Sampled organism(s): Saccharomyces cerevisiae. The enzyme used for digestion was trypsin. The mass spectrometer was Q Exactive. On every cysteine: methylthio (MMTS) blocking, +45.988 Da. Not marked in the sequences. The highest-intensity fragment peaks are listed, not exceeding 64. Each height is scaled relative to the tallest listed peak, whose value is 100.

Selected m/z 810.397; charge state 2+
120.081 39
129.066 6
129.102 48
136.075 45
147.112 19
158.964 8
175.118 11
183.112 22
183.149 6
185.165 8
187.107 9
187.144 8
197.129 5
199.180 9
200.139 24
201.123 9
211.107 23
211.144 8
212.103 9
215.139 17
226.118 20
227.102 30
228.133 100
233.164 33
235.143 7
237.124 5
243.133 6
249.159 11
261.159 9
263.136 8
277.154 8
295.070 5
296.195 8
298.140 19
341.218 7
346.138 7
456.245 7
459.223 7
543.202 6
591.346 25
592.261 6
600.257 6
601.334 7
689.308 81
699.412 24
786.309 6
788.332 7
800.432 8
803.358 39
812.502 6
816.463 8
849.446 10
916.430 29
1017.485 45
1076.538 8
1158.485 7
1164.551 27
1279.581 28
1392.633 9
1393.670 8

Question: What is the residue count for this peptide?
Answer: Residues: 14.

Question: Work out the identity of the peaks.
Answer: y1 = 147.112, y5 = 592.261, y6 = 689.308, y7 = 803.358, y8 = 916.430, y9 = 1017.485, y10 = 1164.551, y11 = 1279.581, b2 = 228.133, b3 = 341.218, b4 = 456.245, y1-H2O = 129.102, b2-NH3 = 211.107, a2 = 200.139, internal TL-CO = 187.144, internal TL-H2O = 197.129, internal NP = 212.103, internal TL = 215.139, internal PNESD = 543.202, immonium F = 120.081

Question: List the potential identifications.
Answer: LNLDFTLNPNESDK 99%

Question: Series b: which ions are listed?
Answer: b2, b3 and b4.

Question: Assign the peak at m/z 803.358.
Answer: m/z 803.358 is y7: the last 7 residues (NPNESDK), charge 1+.